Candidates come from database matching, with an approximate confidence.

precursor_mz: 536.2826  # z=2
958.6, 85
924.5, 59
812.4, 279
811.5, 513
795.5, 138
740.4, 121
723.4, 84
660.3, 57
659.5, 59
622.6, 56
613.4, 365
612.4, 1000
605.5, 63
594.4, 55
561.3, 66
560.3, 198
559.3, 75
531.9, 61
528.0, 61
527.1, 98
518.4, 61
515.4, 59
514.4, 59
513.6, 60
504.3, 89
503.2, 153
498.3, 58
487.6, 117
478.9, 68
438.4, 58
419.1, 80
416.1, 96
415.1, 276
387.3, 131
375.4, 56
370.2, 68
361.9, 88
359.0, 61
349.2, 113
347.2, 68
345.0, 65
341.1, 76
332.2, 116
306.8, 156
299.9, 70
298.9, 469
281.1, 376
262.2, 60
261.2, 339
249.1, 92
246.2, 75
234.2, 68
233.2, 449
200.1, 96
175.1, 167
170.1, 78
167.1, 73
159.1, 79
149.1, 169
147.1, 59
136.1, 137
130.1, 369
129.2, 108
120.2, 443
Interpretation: LFAQPQPDR
Chance of being right: 98%
Mods: none
Formula: C48H74N14O14
Calculated mass: 1070.5509 Da
Mass error: -0.2 ppm
Share of listed intensity explained: 49%
Bond coverage: 6 of 8
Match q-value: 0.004
Neutral mass: 1070.551 Da
Residues the ladder does not order: P5-Q6, P7-D8
Annotation:
- 120.2: immonium F
- 175.1: y1
- 233.2: a2
- 249.1: y4-H2O^2
- 261.2: b2
- 306.8: y5^2
- 332.2: b3
- 361.9: y6-H2O^2
- 370.2: y3-NH3
- 387.3: y3
- 498.3: y4-NH3
- 594.4: y5-H2O
- 612.4: y5
- 613.4: y5 isotope
- 723.4: y6-NH3
- 740.4: y6
- 811.5: y7
- 812.4: y7 isotope
- 958.6: y8

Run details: Digested with trypsin. MS/MS on Orbitrap Fusion, fragmentation by HCD. Fragments were measured at unit resolution, so match them within 0.5 m/z.